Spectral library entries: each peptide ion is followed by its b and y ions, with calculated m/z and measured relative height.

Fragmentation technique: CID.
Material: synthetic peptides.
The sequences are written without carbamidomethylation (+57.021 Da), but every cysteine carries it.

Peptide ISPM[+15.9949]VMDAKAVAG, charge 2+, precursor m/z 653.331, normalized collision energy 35
201.123 1 b2+
246.145 1 y3+
298.176 1 b3+
316.174 1 y7++
317.182 1 y4+
431.229 2 y9++
445.212 3 b4+
445.277 3 y5+
495.243 1 b9++
516.314 6 y6+
530.762 3 b10++
544.280 5 b5+
553.273 100 y11++
580.296 19 b11++
596.789 5 y12++
615.815 17 b12++
631.341 9 y7+
675.320 6 b6+
762.381 4 y8+
790.347 2 b7+
861.384 5 b8+
861.450 5 y9+
989.479 1 b9+
1008.485 1 y10+
1060.517 3 b10+
1105.538 2 y11+
1159.585 4 b11+
1192.570 1 y12+

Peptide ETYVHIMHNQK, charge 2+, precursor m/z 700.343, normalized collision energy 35
231.098 1 b2+
275.171 3 y2+
329.160 1 y5++
372.190 6 b6++
385.703 1 y6++
389.214 21 y3+
394.161 9 b3+
437.710 2 b7++
454.232 28 y7++
493.229 5 b4+
503.766 17 y8++
506.239 1 b8++
526.273 29 y4+
563.261 14 b9++
585.298 34 y9++
627.290 30 b10++
630.288 25 b5+
635.822 19 y10++
657.314 74 y5+
743.372 34 b6+
770.398 55 y6+
874.413 19 b7+
907.457 100 y7+
1006.525 18 y8+
1011.472 19 b8+
1125.515 12 b9+
1169.588 5 y9+
1253.573 8 b10+
1270.636 1 y10+

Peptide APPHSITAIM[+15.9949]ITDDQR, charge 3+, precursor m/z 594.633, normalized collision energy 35
169.097 1 b2+
175.119 3 y1+
202.108 1 b4++
245.624 5 b5++
266.150 2 b3+
267.119 1 y4++
302.166 1 b6++
303.178 18 y2+
352.690 1 b7++
374.185 18 y6++
403.209 2 b4+
418.204 12 y3+
444.751 25 b9++
447.703 44 y7++
490.241 7 b5+
504.245 29 y8++
518.268 100 b10++
533.231 54 y4+
539.763 29 y9++
574.810 82 b11++
603.325 6 b6+
625.334 28 b12++
634.279 83 y5+
682.848 10 b13++
690.345 4 y12++
704.373 14 b7+
740.361 39 b14++
747.363 73 y6+
758.875 5 y13++
775.410 21 b8+
804.390 8 b15++
807.401 17 y14++
855.928 1 y15++
888.494 26 b9+
894.399 27 y7+
1007.483 2 y8+
1035.529 12 b10+
1148.613 2 b11+

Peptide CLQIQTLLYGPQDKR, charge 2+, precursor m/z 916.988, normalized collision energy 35
274.122 3 b2+
303.214 23 y2+
402.181 24 b3+
418.241 2 y3+
432.222 1 y7++
515.265 9 b4+
545.306 1 y9++
546.299 1 y4+
643.323 24 b5+
643.352 24 y5+
659.859 2 y11++
700.374 100 y6+
716.401 5 y12++
744.371 5 b6+
780.431 17 y13++
829.932 2 b14++
836.973 2 y14++
857.455 9 b7+
863.437 79 y7+
970.539 12 b8+
976.521 54 y8+
1089.605 27 y9+
1133.602 15 b9+
1190.624 42 b10+
1190.653 42 y10+
1287.677 1 b11+
1318.711 30 y11+
1415.735 1 b12+
1431.795 14 y12+
1530.762 6 b13+
1559.854 3 y13+
1658.857 1 b14+

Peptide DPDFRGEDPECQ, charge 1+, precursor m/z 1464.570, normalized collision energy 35
436.150 1 y3+
475.182 1 b4+
533.202 2 y4+
631.283 1 b5+
648.229 1 y5+
688.305 1 b6+
817.348 63 b7+
834.293 1 y7+
932.374 57 b8+
990.395 1 y8+
1029.427 1 b9+
1137.463 55 y9+
1158.470 2 b10+
1252.490 14 y10+
1318.500 1 b11+
1349.543 100 y11+

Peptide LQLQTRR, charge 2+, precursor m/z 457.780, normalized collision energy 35
175.119 81 y1+
242.150 100 b2+
280.667 7 y4++
331.220 16 y2+
337.209 40 y5++
355.234 18 b3+
401.238 58 y6++
483.293 9 b4+
560.326 32 y4+
584.340 13 b5+
673.410 41 y5+
740.441 92 b6+
801.469 2 y6+

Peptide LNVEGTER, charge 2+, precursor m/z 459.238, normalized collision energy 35
175.119 6 y1+
228.134 61 b2+
296.140 1 y5++
304.162 4 y2+
327.203 25 b3+
345.674 6 y6++
402.696 4 y7++
405.209 5 y3+
462.231 13 y4+
513.267 1 b5+
591.273 78 y5+
614.314 1 b6+
690.342 100 y6+
743.357 1 b7+
804.385 10 y7+

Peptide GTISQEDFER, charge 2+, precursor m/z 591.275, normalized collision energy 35
175.119 3 y1+
272.160 4 b3+
304.162 11 y2+
348.153 1 y5++
359.193 13 b4+
412.183 3 y6++
451.230 17 y3+
455.699 8 y7++
487.251 11 b5+
512.241 69 y8++
562.765 5 y9++
566.257 29 y4+
616.294 8 b6+
695.299 56 y5+
731.321 8 b7+
823.358 40 y6+
878.389 6 b8+
910.390 100 y7+
1007.432 6 b9+
1023.474 7 y8+

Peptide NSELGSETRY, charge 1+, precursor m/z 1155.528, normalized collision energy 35
331.125 1 b3+
338.182 1 y2+
439.230 51 y3+
444.209 2 b4+
501.230 2 b5+
568.273 3 y4+
655.305 5 y5+
712.326 8 y6+
717.305 3 b7+
818.353 4 b8+
825.410 98 y7+
954.453 15 y8+
974.454 100 b9+
1041.485 9 y9+